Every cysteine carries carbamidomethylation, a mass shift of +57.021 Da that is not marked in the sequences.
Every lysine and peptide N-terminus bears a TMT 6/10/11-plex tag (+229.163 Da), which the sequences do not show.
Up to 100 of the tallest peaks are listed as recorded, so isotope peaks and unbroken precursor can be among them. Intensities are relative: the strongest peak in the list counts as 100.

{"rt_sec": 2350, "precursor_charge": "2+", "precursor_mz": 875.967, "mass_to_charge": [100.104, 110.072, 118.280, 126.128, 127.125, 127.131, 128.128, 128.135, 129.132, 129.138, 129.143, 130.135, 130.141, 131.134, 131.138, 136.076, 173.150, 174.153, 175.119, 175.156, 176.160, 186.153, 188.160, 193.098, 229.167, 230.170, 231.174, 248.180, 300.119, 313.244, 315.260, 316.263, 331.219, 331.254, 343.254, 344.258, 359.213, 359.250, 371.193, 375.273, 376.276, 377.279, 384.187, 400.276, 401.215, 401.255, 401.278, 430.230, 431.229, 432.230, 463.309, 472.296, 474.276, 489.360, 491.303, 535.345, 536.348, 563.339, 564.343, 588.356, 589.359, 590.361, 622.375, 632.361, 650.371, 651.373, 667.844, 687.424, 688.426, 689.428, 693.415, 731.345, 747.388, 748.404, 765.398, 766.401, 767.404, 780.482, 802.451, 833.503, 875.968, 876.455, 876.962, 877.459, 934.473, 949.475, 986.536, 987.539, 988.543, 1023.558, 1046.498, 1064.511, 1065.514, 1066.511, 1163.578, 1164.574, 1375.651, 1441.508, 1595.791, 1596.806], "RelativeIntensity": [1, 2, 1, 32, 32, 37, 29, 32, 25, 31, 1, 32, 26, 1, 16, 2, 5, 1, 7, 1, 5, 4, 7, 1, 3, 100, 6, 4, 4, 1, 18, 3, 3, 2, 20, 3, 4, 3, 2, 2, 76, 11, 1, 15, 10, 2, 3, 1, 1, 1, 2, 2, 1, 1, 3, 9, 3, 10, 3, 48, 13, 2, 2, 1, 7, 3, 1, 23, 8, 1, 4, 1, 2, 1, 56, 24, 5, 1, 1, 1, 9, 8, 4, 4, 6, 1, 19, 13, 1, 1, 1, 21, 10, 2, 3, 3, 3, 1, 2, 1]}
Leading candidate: IGYSDPSDVPDK
P(correct): 0.99
Next best: -
Mods: only the fixed ones
Formula: C72[13C]8H125N15[15N]2O26
Intensity explained: 88%
Bonds covered: 10 of 11
Taxon: Mus musculus
Precursor neutral mass: 1749.919 Da
Explained peaks:
* 126.128 = reporter ion
* 127.125 = reporter ion
* 127.131 = reporter ion
* 128.128 = reporter ion
* 128.135 = reporter ion
* 129.132 = reporter ion
* 129.138 = reporter ion
* 129.143 = reporter ion
* 130.135 = reporter ion
* 130.141 = reporter ion
* 131.134 = reporter ion
* 131.138 = reporter ion
* 136.076 = immonium Y
* 230.170 = cleaved tag
* 231.174 = cleaved tag isotope
* 300.119 = int. SDP
* 315.260 = a1
* 316.263 = a1 isotope
* 343.254 = b1
* 344.258 = b1 isotope
* 359.250 = y1-17
* 376.276 = y1
* 377.279 = y1 isotope
* 400.276 = b2
* 401.278 = b2 isotope
* 474.276 = y2-17
* 491.303 = y2
* 535.345 = a3
* 536.348 = a3 isotope
* 563.339 = b3
* 564.343 = b3 isotope
* 588.356 = y3
* 589.359 = y3 isotope
* 590.361 = y3 2nd isotope
* 622.375 = a4
* 632.361 = b4-18
* 650.371 = b4
* 651.373 = b4 isotope
* 687.424 = y4
* 688.426 = y4 isotope
* 689.428 = y4 2nd isotope
* 747.388 = b5-18
* 765.398 = b5
* 766.401 = b5 isotope
* 767.404 = b5 2nd isotope
* 802.451 = y5
* 875.968 = parent^2
* 949.475 = b7
* 986.536 = y7
* 987.539 = y7 isotope
* 988.543 = y7 2nd isotope
* 1046.498 = b8-18
* 1064.511 = b8
* 1065.514 = b8 isotope
* 1066.511 = b8 2nd isotope
* 1163.578 = b9
* 1164.574 = b9 isotope
* 1375.651 = b11

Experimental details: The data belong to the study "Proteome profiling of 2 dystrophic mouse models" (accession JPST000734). Source species: Mus musculus. The sample: strain: C57BL/6 background; material: tibialis anterior muscle; health: mixed: healthy and Duchenne muscular dystrophy models; time: 80 weeks of age; multiplexed genotypes: wild type, mdx, mdx52 (3 mice each); fraction: IEF fraction 16. Digestion was done with trypsin. Tandem mass spectra were obtained on Q Exactive by means of HCD fragmentation.